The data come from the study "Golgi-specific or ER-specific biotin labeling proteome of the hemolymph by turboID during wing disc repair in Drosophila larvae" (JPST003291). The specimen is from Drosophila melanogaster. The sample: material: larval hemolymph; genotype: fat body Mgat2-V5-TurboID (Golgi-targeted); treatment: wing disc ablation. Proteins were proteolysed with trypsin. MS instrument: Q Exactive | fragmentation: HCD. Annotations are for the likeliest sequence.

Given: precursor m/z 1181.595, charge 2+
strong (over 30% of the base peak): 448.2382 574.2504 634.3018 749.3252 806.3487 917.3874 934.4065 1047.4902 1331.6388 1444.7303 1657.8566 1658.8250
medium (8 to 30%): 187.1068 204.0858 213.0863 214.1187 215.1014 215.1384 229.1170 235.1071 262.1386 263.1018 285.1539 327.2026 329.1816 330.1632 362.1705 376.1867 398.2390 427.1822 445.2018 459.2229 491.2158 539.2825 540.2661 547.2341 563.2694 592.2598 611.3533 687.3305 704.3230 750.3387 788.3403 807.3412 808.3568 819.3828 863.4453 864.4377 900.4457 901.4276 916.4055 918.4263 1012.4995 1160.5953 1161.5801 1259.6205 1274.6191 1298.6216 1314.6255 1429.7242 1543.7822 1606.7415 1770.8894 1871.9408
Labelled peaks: 262.1386 (y2); 448.2382 (y4); 563.2694 (y5); 634.3018 (y6); 749.3252 (y7); 806.3487 (y8); 934.4065 (y9); 1047.4902 (y10); 1274.6191 (y12); 1331.6388 (y13); 1444.7303 (y14); 1543.7822 (y15); 1657.8566 (y16); 1871.9408 (y18); 263.1018 (b2); 362.1705 (b3); 491.2158 (b4); 592.2598 (b5); 819.3828 (b7); 788.3403 (y8-H2O); 916.4055 (y9-H2O); 917.3874 (y9-NH3); 1314.6255 (y13-NH3); 574.2504 (b5-H2O); 687.3305 (b6-H2O); 900.4457 (b8-H2O); 901.4276 (b8-NH3); 235.1071 (a2); 187.1068 (int(SV)); 214.1187 (int(NV)); 215.1014 (int(DV)); 215.1384 (int(TI)); 229.1170 (int(VE)); 285.1539 (int(LGN)); 327.2026 (int(INV)); 329.1816 (int(TIN)); 330.1632 (int(VET)); 398.2390 (int(LGNI))
Sequence: FDVETINVLGNIIQGN(+0.98)ADSVDK
Certainty: secure, 99%
PTMs: deamidation on N16 | Cleavages seen: 17 of 21 | From protein: Larval serum protein 2 (Lsp2, Q24388) | Protein positions: 345-366 | Organism: Drosophila melanogaster